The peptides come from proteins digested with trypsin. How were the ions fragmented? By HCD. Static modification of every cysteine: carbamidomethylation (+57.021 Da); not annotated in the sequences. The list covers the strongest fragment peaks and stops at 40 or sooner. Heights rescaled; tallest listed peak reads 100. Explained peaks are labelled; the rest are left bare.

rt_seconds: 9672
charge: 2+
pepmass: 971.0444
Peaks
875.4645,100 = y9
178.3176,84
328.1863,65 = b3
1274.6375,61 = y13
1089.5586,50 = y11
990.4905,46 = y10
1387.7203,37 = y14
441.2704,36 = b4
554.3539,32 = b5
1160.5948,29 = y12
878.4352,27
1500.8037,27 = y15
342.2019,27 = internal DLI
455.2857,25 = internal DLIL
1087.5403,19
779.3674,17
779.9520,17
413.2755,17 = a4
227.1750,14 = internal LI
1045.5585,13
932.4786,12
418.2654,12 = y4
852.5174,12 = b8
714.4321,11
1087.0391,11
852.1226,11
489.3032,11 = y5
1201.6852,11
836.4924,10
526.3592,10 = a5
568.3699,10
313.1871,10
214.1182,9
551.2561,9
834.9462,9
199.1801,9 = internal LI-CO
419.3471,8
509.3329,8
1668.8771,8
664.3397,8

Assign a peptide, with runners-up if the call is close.
VDLILINAVDPSAMASAIK - firm

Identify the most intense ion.
m/z: 875.4645 | Ion: y9 | Description: the last 9 residues (PSAMASAIK), charge 1+